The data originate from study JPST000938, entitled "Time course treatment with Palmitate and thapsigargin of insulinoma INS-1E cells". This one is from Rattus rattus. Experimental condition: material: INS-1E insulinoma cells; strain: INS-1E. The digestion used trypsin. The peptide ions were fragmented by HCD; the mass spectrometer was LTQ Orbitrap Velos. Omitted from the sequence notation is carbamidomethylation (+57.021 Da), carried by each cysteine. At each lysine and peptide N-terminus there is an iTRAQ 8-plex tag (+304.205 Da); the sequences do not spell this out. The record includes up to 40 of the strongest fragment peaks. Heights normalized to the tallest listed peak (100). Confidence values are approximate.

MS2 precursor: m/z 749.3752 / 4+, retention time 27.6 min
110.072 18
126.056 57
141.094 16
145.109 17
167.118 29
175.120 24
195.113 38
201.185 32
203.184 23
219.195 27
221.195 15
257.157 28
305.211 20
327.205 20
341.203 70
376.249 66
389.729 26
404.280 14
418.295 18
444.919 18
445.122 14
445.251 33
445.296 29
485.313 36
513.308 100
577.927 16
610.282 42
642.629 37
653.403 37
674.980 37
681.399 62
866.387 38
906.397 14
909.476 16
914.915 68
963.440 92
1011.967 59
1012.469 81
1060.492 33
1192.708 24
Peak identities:
- 110.072: Imm-H
- 167.118: int PP-28
- 175.120: y1
- 195.113: int PP
- 257.157: b2^2+
- 305.211: whole tag
- 341.203: b4^2+
- 376.249: b1
- 389.729: b5^2+
- 485.313: a2
- 513.308: b2
- 577.927: y14^3+
- 610.282: y15^3+
- 642.629: y16^3+
- 653.403: a4
- 674.980: y17^3+
- 681.399: b4
- 866.387: y14^2+
- 906.397: y15-17^2+
- 914.915: y15^2+
- 963.440: y16^2+
- 1011.967: y17^2+
- 1012.469: y17^2+ M+1
- 1060.492: y18^2+
Candidates, best first:
- AHPAPPPPPPPQEEEEERGECLAR	90%
Mods: only the fixed ones | Formula: C122[13C]7H200N37[15N]O42S | Calculated monoisotopic mass: 2993.4608 Da | Precursor error: +3.6 ppm | Share of listed intensity explained: 74% | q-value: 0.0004 | Protein: Amyloid-beta A4 precursor protein-binding family A member 1 (Apba1, O35430) | Precursor neutral mass: 2993.472 Da